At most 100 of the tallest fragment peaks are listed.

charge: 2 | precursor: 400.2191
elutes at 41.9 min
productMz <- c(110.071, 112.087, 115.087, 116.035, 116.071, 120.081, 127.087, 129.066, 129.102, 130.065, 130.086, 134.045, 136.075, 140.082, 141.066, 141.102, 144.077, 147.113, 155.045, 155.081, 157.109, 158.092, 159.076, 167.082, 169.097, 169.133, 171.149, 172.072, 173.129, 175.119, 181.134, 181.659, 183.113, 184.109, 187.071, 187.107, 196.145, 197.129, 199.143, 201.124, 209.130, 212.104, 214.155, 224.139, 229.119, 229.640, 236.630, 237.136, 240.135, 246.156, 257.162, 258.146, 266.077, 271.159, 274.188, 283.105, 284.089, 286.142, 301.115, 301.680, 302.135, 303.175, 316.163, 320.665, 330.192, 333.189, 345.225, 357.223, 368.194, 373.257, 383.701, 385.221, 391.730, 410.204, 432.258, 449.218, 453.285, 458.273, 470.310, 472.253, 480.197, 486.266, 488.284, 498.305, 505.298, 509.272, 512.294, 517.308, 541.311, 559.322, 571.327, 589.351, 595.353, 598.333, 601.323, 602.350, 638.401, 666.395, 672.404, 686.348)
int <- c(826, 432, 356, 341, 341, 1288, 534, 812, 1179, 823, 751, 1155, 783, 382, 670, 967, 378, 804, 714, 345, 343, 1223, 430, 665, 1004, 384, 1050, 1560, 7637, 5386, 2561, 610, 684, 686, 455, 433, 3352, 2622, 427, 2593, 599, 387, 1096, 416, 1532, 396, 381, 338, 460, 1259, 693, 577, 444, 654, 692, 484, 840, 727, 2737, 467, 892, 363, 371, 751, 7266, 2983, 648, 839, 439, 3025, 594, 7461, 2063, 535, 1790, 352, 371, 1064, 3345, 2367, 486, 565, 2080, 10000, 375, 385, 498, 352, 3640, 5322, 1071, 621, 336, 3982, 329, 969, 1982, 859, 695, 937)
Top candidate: RVEIPAD
Estimated probability: 0.80
Other contenders: n/a
Measured neutral mass: 798.424 Da
Labelled peaks:
immonium R-NH3	112.087
y1-H2O	116.035
y1	134.045
y2-H2O	187.071
y3	302.135
a3	357.223
b3-NH3	368.194
b3	385.221
a4	470.310
b4	498.305
b5	595.353
a6	638.401
b6	666.395

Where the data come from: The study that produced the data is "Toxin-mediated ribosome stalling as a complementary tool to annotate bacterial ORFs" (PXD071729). The material is from Mycobacterium tuberculosis H37Rv. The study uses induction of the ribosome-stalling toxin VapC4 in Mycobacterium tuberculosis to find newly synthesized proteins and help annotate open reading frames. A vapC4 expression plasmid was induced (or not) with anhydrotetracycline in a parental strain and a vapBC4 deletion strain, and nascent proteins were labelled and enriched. The peptides come from proteins digested with trypsin. The instrument in this experiment was Orbitrap Eclipse.